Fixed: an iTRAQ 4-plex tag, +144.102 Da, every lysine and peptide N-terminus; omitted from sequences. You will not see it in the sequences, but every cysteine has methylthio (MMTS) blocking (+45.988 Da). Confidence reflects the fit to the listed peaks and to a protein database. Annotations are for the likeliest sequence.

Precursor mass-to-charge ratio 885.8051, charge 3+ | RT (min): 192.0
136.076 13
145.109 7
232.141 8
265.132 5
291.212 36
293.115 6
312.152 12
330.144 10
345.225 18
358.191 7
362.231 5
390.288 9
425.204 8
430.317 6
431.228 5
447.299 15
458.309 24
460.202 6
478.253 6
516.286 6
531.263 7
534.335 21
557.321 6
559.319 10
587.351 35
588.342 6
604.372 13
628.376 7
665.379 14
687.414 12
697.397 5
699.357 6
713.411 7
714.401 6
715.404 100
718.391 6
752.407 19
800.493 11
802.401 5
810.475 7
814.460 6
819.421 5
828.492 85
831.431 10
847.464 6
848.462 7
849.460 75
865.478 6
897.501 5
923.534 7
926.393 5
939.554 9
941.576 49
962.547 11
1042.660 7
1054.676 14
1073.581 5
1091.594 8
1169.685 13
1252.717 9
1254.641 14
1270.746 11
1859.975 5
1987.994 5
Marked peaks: 291.212 is y1 | 390.288 is y2 | 447.299 is y3 | 534.335 is y4 | 665.379 is y5 | 752.407 is y6 | 849.460 is y7 | 962.547 is y8 | 1091.594 is y9 | 1254.641 is y10 | 232.141 is b1 | 345.225 is b2 | 458.309 is b3 | 587.351 is b4 | 715.404 is b5 | 828.492 is b6 | 941.576 is b7 | 1054.676 is b8 | 1169.685 is b9 | 1270.746 is b10 | 1073.581 is y9-H2O | 697.397 is b5-H2O | 810.475 is b6-H2O | 1252.717 is b10-H2O | 430.317 is a3 | 687.414 is a5 | 800.493 is a6 | 293.115 is int(YE) | 136.076 is Imm-Y | 145.109 is tag ion
Leading candidate: SILEQILLDTMYELPSMSGVK
How sure: 99%
Modifications: only the fixed ones | Formula: C113[13C]6H199N25[15N]2O36S2 | Calculated monoisotopic mass: 2654.4154 Da | Source protein: ATP-dependent Clp protease ATP-binding subunit ClpX (clpX, B5EQ29) | Location: 372-392 | Precursor neutral mass: 2654.393 Da | Order taken from the database: none

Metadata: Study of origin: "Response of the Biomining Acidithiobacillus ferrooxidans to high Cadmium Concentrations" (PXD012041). This one is from Acidithiobacillus ferrooxidans ATCC 53993. Experimental condition: strain: ATCC 53993; material: cells; itraq mix: control (114), adapted to 100 mM CdSO4 (115), 60 min shock in 75 mM CdSO4 (116). For digestion, trypsin was used. The spectra were recorded on TripleTOF 5600.